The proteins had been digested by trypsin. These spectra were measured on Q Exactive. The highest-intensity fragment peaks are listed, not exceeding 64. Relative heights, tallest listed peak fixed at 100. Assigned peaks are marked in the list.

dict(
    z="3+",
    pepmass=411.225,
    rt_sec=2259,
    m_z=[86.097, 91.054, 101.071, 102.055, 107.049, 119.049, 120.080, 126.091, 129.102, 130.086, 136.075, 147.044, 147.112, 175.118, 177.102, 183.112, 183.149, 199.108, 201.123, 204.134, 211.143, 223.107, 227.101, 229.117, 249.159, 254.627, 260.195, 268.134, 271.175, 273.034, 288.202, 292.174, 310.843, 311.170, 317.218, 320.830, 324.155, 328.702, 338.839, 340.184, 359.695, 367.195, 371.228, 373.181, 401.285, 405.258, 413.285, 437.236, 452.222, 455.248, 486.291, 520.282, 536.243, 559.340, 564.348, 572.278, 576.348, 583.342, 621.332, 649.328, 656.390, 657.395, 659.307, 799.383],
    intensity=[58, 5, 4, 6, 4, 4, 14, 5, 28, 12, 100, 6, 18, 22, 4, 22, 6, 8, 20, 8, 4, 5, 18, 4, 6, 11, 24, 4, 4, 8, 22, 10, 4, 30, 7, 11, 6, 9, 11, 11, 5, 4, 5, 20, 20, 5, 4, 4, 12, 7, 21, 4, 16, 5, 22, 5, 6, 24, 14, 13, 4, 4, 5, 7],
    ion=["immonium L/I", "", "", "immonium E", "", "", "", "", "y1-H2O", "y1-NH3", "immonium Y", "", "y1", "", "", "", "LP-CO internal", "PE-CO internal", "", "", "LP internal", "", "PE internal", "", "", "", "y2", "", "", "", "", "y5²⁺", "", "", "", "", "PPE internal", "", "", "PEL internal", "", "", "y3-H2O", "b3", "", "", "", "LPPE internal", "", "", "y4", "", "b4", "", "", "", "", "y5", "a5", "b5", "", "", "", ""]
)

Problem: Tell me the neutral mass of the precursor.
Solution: Taking the proton mass 1.00728 off the m/z and then multiplying by 3 gives 1230.653 Da.

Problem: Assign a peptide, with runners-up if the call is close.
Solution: TDRYLPPELK
Probability correct: 0.99

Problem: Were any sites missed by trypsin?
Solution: 1 skipped, after R3.

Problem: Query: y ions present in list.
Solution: y1, y2, y4 and y5.

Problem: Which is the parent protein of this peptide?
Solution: CTP synthase (pyrG, A0A0K2GFH0), residues 211 to 220.

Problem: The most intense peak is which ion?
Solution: m/z 136.075, ion immonium Y, the immonium ion of tyrosine.